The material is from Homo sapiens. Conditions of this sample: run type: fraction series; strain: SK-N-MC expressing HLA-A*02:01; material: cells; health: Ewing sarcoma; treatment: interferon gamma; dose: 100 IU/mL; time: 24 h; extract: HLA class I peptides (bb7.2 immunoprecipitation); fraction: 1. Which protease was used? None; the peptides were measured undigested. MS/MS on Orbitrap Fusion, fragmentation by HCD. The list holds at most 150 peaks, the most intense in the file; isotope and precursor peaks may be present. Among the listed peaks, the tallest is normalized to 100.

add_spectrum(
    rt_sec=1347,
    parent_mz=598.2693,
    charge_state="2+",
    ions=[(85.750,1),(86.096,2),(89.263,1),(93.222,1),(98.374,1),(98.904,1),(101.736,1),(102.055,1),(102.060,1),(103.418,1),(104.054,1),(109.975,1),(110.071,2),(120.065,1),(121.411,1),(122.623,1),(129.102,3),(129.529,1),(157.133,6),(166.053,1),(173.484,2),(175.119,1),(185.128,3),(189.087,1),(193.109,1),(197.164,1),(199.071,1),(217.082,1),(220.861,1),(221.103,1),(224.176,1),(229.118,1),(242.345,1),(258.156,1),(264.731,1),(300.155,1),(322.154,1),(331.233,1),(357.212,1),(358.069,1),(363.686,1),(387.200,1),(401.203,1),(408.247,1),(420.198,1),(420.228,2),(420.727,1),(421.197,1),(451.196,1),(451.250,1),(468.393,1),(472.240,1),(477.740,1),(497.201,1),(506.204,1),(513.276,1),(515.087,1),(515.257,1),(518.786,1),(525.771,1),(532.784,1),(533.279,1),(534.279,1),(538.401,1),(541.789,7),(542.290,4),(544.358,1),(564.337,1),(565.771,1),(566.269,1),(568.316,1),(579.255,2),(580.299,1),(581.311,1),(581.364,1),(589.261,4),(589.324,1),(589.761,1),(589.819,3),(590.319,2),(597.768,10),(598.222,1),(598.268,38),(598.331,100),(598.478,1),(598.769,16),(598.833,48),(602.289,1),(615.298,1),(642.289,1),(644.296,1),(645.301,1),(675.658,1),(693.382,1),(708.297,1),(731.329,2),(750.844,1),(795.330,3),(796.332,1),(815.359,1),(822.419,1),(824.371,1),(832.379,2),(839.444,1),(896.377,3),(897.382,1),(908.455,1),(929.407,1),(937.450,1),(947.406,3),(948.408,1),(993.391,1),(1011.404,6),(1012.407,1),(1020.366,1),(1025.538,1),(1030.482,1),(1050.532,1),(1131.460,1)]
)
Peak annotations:
86.096 imm L/I
102.055 imm E
104.054 imm M
157.133 a2
166.053 y1
185.128 b2
258.156 y2-CH4SO
300.155 b3
322.154 y2
387.200 y3-CH4SO
401.203 b4
451.196 y3
497.201 y8-H2O++
506.204 y8++
515.257 y4-CH4SO
566.269 prec-CH4SO++
579.255 y4
589.261 prec-H2O++
589.761 prec-H2O++ iso1
598.268 prec++
598.769 prec++ iso1
644.296 y5-CH4SO
645.301 y5-CH4SO iso1
708.297 y5
731.329 y6-CH4SO
795.330 y6
796.332 y6 iso1
832.379 y7-CH4SO
896.377 y7
897.382 y7 iso1
947.406 y8-CH4SO
948.408 y8-CH4SO iso1
993.391 y8-H2O
1011.404 y8
1012.407 y8 iso1
1030.482 b9
Top candidate: ALDTSEQERM[Oxidation] (prob. 0.99)
Modifications: oxidation on M10
Formula: C46H78N14O21S
Calculated monoisotopic mass: 1194.5187 Da
Precursor error: +4.5 ppm
Intensity explained: 34%
Backbone bonds with an ion: 8 of 9
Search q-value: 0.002
Neutral mass: 1194.524 Da
Residues whose order the peaks leave open: A1-L2
Looks chimeric with: KLDEEHRRL (2+), giving b3 357.212, y4 581.364, b5 615.298, y6 839.444, b7 908.455